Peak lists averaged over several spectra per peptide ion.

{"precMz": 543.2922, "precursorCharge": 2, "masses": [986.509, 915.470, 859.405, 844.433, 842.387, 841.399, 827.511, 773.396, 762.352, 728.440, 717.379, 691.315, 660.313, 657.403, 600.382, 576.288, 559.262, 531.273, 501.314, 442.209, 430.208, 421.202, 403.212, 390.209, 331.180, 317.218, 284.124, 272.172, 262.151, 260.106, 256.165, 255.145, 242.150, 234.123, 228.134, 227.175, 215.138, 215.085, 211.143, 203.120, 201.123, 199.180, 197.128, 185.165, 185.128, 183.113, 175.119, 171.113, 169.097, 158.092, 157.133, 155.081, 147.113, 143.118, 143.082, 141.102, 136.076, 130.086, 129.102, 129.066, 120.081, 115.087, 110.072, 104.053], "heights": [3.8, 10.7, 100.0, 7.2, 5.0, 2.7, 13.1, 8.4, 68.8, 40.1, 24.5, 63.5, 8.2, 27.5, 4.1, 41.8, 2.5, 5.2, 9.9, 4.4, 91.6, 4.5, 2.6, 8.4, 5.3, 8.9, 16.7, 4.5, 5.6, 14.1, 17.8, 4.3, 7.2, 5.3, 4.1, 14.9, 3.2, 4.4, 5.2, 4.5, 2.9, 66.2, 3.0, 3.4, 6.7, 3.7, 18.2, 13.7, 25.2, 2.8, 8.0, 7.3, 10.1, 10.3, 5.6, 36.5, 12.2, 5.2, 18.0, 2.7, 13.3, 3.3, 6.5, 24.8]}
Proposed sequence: VAAALEQMPR (prob. 0.90)
Theoretical neutral mass: 1084.5699 Da; Explained intensity: 13%; Bond coverage: 9 of 9; From protein: Dihydrolipoyllysine-residue acetyltransferase component of pyruvate dehydrogenase complex (aceF, P06959); Organism: Escherichia coli; Stretches of unproven order: none
Peak assignments: 104.05 -> immonium M, 175.12 -> y1, 171.11 -> b2, 915.47 -> y8, 143.12 -> a2, 773.40 -> y6, 660.31 -> y5, 242.15 -> b3, 844.43 -> y7, 531.27 -> y4, 272.17 -> y2, 255.15 -> y2-17, 986.51 -> y9, 158.09 -> y1-17, 403.21 -> y3
Further peaks fit a co-eluting peptide: LIPADWQSR [z=2] - 227.18 -> b2, 262.15 -> y2, 390.21 -> y3, 576.29 -> y4, 691.32 -> y5, 762.35 -> y6, 859.41 -> y7

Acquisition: This one is from Escherichia coli. Fragmentation by HCD.